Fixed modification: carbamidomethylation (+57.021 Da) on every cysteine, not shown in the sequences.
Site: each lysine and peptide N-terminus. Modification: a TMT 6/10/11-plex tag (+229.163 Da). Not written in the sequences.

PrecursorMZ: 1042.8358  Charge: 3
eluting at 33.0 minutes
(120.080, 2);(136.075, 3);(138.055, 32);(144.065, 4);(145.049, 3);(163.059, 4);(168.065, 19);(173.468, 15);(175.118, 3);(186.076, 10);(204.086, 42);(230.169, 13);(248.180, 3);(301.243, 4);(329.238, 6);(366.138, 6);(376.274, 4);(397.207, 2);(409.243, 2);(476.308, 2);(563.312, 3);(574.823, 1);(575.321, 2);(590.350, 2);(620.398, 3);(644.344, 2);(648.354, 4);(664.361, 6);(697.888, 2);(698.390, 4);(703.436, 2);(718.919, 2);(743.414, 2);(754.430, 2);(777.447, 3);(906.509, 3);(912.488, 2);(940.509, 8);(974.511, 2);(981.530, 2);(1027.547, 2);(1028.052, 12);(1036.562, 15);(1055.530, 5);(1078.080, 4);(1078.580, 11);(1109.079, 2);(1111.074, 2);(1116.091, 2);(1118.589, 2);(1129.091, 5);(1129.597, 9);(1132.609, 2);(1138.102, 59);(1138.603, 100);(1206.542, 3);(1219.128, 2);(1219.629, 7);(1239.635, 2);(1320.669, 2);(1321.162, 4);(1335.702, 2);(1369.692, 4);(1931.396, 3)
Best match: VFN(HexNAc2Hex4)ISNLDYITSSTLR
Chance of being right: 90%
Close rivals: none
Modifications: an N-glycan of composition HexNAc2Hex4 on N3
Precursor mass error: +0.1 ppm
Neutral mass: 3125.486 Da
Matched peaks: 1138.603 = Y1(2+) 13C, 1138.102 = Y1(2+), 204.086 = ox HexNAc, 138.055 = ox HexNAc fragment, 168.065 = ox HexNAc-2H2O, 1036.562 = Y0(2+), 230.169 = whole tag, 186.076 = ox HexNAc-H2O, 940.509 = y8, 664.361 = y6, 329.238 = b1, 366.138 = ox HexHexNAc, 1055.530 = y9, 1321.162 = Y3(2+) 13C, 144.065 = ox HexNAc fragment, 1369.692 = y12, 301.243 = a1, 777.447 = y7, 136.075 = Imm-Y, 175.118 = y1, 563.312 = y5, 120.080 = Imm-F, 1132.609 = b8, 1239.635 = Y2(2+), 476.308 = b2, 703.436 = b4, 590.350 = b3, 1320.669 = Y3(2+)

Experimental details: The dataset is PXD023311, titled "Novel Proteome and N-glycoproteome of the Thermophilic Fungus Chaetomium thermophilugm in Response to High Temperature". Organism: Thermochaetoides thermophila. Recorded for this sample: strain: CGMCC 3.17990; material: mycelium; medium: CCM medium; time: 3 days growth; temperature: 30, 50 and 55 °C mixed in one TMT set; fraction: 6. Digestion protease: trypsin. Instrument: Q Exactive Plus; fragmentation: HCD.